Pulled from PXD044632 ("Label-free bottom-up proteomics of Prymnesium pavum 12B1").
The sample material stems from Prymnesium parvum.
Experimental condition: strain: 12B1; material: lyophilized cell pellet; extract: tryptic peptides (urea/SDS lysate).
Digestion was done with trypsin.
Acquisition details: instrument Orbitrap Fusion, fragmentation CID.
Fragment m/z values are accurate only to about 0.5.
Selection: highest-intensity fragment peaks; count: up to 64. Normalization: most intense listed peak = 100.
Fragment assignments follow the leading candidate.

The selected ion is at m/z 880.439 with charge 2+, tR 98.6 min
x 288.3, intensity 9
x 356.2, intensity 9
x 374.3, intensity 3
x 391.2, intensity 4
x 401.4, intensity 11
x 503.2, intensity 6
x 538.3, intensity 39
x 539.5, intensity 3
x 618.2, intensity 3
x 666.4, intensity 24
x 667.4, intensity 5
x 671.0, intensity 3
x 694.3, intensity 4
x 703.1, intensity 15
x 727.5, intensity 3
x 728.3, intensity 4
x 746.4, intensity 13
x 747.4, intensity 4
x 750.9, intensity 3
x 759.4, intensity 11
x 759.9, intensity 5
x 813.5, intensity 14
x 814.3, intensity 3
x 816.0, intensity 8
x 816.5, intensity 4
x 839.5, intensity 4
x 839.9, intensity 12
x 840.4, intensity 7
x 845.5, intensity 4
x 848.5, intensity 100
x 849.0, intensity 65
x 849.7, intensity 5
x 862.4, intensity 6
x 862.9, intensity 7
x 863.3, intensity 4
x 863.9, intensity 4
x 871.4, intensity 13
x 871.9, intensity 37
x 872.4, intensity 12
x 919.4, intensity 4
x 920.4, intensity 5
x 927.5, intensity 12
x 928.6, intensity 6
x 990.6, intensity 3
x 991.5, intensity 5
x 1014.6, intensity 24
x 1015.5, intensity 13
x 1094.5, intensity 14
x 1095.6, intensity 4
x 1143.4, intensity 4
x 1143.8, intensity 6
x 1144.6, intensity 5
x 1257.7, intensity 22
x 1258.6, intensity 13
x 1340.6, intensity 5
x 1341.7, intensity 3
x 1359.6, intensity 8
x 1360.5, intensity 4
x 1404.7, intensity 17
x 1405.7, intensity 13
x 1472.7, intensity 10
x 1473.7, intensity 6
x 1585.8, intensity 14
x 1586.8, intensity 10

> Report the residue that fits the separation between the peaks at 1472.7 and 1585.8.
Gap of 113.1 observed, consistent with residue mass 113.1 for leucine or isoleucine (L/I).

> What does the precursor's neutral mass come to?
First m/z − 1.00728, then × 2: 1758.863 Da.

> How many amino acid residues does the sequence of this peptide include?
14 residues in total.

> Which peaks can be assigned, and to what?
288.3 [y2]; 356.2 [b3]; 401.4 [y3]; 503.2 [b4]; 538.3 [y4]; 539.5 [y4 13C]; 666.4 [y5]; 667.4 [y5 13C]; 703.1 [y11(2+)]; 728.3 [b6-H2O]; 746.4 [b6]; 747.4 [b6 13C]; 759.4 [y12(2+)]; 813.5 [y6]; 816.0 [y13(2+)]; 871.4 [precursor-H2O(2+)]; 919.4 [a8]; 927.5 [y7]; 928.6 [y7 13C]; 1014.6 [y8]; 1015.5 [y8 13C]; 1094.5 [b9]; 1095.6 [b9 13C]; 1257.7 [y10]; 1258.6 [y10 13C]; 1359.6 [b11]; 1360.5 [b11 13C]; 1404.7 [y11]; 1405.7 [y11 13C]; 1472.7 [b12]; 1473.7 [b12 13C]; 1585.8 [b13]; 1586.8 [b13 13C]

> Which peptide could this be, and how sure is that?
[+42.0106]-SLIM[+15.9949]NESNFQHILR
Confidence: very strong, 99%

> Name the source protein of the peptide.
40S ribosomal protein S18 (AB1Y20_019930, A0AB34JVX1), residues 2 to 15.